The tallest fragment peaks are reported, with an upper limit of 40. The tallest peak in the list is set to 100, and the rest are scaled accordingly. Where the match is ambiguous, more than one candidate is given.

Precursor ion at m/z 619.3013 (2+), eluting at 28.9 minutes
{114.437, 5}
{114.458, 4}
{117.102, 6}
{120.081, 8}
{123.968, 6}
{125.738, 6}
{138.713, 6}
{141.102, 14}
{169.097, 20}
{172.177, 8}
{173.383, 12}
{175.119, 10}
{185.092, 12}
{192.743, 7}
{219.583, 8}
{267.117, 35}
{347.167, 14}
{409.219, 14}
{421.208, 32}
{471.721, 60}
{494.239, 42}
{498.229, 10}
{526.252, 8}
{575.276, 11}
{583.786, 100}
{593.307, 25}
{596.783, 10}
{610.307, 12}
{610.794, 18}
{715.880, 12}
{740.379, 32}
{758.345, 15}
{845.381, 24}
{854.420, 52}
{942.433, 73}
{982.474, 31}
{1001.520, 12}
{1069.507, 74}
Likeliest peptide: APSQNFVFGDR [99%]
Modifications: none | Elemental formula: C55H80N16O17 | Monoisotopic mass: 1236.5887 Da | Mass error: -0.6 ppm | Matched intensity: 58% | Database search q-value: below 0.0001 | Protein match: Acyl-homoserine lactone acylase QuiP (quiP, A0A0D8FX35) | Species: Ferrimicrobium acidiphilum | Measured neutral mass: 1236.588 Da | Residues the ladder does not order: G9-D10
Peak assignments: y1 at 175.12 | y3 at 347.17 | y4 at 494.24 | y5 at 593.31 | y6 at 740.38 | y7 at 854.42 | y8 at 982.47 | y9 at 1069.51 | y10++ at 583.79 | b2 at 169.10 | b5 at 498.23 | y9-H2O++ at 526.25 | y10-NH3++ at 575.28 | a2 at 141.10 | parent-H2O++ at 610.31 | parent-NH3++ at 610.79 | int PS at 185.09 | imm F at 120.08
Apparently also in the isolation window: MYPSSFDYAR, charge 2, m/z 618.77; its peaks: y3 at 409.22 | y6 at 758.35 | y7 at 845.38 | y8 at 942.43

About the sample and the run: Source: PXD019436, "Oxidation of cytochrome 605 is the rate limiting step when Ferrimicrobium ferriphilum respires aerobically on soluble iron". Sample origin: Ferrimicrobium acidiphilum DSM 19497. Sample conditions: strain: DSM 19497; material: cells. Digestion of the proteins employed trypsin. Fragmentation by HCD; spectra measured on Orbitrap Fusion.